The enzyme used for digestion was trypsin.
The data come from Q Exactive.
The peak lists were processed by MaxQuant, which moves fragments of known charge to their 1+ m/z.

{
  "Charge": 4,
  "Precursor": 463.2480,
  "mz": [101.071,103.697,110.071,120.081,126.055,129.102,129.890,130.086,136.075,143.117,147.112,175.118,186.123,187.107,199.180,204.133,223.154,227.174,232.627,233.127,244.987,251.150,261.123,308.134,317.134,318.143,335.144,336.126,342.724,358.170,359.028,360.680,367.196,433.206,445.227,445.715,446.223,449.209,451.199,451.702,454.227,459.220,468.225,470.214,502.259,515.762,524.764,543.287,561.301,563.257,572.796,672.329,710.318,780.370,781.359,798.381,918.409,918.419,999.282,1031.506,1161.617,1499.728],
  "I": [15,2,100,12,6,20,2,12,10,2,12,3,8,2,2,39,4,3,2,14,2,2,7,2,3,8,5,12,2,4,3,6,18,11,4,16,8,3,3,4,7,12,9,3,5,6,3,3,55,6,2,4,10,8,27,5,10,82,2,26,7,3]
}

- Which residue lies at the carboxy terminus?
  Lysine [K].

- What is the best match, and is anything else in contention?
  QSHLNFAHLLQPPYGK - firm

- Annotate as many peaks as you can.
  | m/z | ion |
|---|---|
| 101.071 | a1 |
| 110.071 | imm H |
| 120.081 | imm F |
| 129.102 | y1-H2O |
| 130.086 | y1-NH3 |
| 136.075 | imm Y |
| 147.112 | y1 |
| 186.123 | y2-H2O |
| 187.107 | y2-NH3 |
| 199.180 | internal-LL-CO |
| 204.133 | y2 |
| 223.154 | internal-HL-CO |
| 227.174 | internal-LL |
| 232.627 | y4²⁺ |
| 233.127 | internal-PY-CO |
| 251.150 | internal-HL |
| 261.123 | internal-PY |
| 318.143 | internal-PYG |
| 335.144 | b3-H2O |
| 336.126 | b3-NH3 |
| 367.196 | y3 |
| 449.209 | b4-NH3 |
| 459.220 | b8-H2O²⁺ |
| 468.225 | b8²⁺ |
| 470.214 | internal-NFAH |
| 515.762 | b9-H2O²⁺ |
| 524.764 | b9²⁺ |
| 561.301 | y5 |
| 563.257 | b5-NH3 |
| 572.796 | b10-NH3²⁺ |
| 672.329 | y6-NH3 |
| 710.318 | b6-NH3 |
| 780.370 | b7-H2O |
| 781.359 | b7-NH3 |
| 798.381 | b7 |
| 918.419 | b8-NH3 |
| 1031.506 | b9-NH3 |
| 1161.617 | b10 |

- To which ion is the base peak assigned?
  m/z 110.071 is labelled imm H, which refers to the immonium ion of histidine.

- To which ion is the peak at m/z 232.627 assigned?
  That's y4²⁺ at m/z 232.627, in other words the last 4 residues (PYGK), charge 2+.